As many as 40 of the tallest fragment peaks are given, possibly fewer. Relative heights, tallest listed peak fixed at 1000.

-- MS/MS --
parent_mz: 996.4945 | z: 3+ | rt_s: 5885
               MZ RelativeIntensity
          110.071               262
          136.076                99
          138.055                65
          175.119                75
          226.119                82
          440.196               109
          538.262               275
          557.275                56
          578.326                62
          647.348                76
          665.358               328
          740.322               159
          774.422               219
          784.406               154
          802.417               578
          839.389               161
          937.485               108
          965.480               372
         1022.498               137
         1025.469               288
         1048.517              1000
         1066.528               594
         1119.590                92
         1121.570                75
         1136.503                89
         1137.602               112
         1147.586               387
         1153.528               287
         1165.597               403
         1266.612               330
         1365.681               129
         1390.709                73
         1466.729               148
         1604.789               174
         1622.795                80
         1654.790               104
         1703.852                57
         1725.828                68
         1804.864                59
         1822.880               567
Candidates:
* [+304.2071]-SWSHYTVPAGMTVIQWVSDFSER (99%)
Mods: a TMTpro tag on the N-terminus; Precursor error: +0.3 ppm; Explained intensity: 94%; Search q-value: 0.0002; Measured neutral mass: 2986.462 Da; Residues whose order the peaks leave open: S1-W2, S18-D19, F20-E22
Fragment ions: 110.07: immonium H, 136.08: immonium Y, 175.12: y1, 226.12: int(PAG), 538.26: y4, 557.28: int(PAGMTV), 578.33: b2, 647.35: b3-H2O, 665.36: b3, 740.32: y6, 774.42: a4, 784.41: b4-H2O, 802.42: b4, 839.39: y7, 937.49: a5, 965.48: b5, 1025.47: y8, 1048.52: b6-H2O, 1066.53: b6, 1136.50: y9-NH3, 1137.60: a7, 1147.59: b7-H2O, 1153.53: y9, 1165.60: b7, 1266.61: y10, 1365.68: y11, 1390.71: b10, 1466.73: y12, 1604.79: b12-H2O, 1622.80: b12, 1654.79: y14, 1703.85: b13-H2O, 1725.83: y15, 1804.86: y16-H2O, 1822.88: y16

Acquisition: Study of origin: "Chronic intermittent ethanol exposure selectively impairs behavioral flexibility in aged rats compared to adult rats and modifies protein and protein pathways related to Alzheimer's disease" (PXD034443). Sample species: Rattus norvegicus. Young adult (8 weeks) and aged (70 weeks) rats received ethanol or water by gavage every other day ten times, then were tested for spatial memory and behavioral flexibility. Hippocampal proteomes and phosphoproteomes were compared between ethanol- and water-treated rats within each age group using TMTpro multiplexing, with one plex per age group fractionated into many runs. Sample details: material: hippocampus; time: young adult (8 weeks old at start); tmt mix: ethanol gavage and water gavage rats; fraction: 14. Protease used: trypsin. The spectra were recorded on Q Exactive HF.